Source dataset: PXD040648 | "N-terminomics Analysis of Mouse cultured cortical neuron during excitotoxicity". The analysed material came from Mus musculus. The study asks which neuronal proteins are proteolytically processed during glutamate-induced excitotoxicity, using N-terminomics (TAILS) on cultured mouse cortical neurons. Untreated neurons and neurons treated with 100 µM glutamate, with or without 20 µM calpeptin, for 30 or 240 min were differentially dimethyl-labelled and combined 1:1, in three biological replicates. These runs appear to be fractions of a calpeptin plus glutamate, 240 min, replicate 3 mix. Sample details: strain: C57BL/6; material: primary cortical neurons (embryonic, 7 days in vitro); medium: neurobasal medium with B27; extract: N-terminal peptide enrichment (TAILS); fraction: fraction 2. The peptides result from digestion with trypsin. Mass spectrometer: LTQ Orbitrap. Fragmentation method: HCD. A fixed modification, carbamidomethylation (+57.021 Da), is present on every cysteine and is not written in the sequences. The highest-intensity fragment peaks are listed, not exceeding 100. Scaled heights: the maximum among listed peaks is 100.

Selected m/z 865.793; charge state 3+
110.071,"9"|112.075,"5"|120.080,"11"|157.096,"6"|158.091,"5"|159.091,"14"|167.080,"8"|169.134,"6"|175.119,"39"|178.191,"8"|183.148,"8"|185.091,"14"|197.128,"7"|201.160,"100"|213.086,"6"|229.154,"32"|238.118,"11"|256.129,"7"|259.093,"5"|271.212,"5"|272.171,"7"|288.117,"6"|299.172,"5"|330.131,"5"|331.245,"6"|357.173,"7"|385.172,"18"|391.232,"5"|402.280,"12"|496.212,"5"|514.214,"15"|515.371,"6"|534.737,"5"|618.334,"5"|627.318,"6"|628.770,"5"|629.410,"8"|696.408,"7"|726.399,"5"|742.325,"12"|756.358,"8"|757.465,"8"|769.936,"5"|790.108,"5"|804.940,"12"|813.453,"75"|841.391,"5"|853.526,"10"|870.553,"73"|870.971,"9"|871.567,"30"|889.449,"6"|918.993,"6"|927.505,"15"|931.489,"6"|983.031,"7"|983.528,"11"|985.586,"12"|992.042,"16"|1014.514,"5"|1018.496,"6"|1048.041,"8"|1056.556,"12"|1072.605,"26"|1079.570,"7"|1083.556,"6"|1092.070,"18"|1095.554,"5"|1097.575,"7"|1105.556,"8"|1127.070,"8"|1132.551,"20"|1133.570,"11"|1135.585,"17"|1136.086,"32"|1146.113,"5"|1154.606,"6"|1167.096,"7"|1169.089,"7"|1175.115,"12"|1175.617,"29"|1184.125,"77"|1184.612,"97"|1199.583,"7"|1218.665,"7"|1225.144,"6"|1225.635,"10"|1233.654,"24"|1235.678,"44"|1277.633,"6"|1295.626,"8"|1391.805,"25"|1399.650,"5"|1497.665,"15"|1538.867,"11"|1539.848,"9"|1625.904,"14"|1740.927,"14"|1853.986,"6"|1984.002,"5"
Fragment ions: y1 +R = 175.119, y2 +K[+28.0313] = 331.245, y3 +A = 402.280, y4 +L = 515.371, y5 +N = 629.410, y6 +Q = 757.465, y7 +L = 870.553, y8 +D = 985.586, y9 +S = 1072.605, y10 +Y = 1235.678, y10++ = 618.334, y11 +K[+28.0313] = 1391.805, y11++ = 696.408, y12 +F = 1538.867, y12++ = 769.936, y13 +S = 1625.904, y13++ = 813.453, y14 +D = 1740.927, y14++ = 870.971, y15 +L = 1853.986, y15++ = 927.505, y16++ +E = 992.042, y17++ +E = 1056.556, y18++ +A = 1092.070, y19++ +S = 1135.585, y20++ +P = 1184.125, y21++ +V = 1233.654, b2 +[+28.0313]-TV = 229.154, y1-NH3 = 158.091, y7-NH3 = 853.526, y10-NH3 = 1218.665, y13-NH3++ = 804.940, y15-NH3++ = 918.993, y16-H2O++ = 983.031, y16-NH3++ = 983.528, y17-NH3++ = 1048.041, y18-NH3++ = 1083.556, y19-NH3++ = 1127.070, y20-H2O++ = 1175.115, y20-NH3++ = 1175.617, y21-NH3++ = 1225.144, a2 = 201.160, internal PS-CO = 157.096, internal PS-H2O = 167.080, internal VP-CO = 169.134, internal PS = 185.091, internal VP = 197.128, internal PSA-H2O = 238.118, internal PSA = 256.129, internal EE = 259.093, internal SAE = 288.117, internal NLA = 299.172, internal AEE = 330.131, internal PSAE = 385.172, internal SFK[+28.0313] = 391.232, internal PSAEE = 514.214, F immonium = 120.080, y19++ isotope = 1136.086, y21-NH3++ isotope = 1225.635
Candidate sequences:
- [+28.0313]-TVPSAEELDSFK[+28.0313]YSDLQNLAK[+28.0313]R (confidence 90%)
Theoretical neutral mass: 2594.3592 Da
Explained intensity: 71%
Precursor neutral mass: 2594.357 Da
Stretches of unproven order: none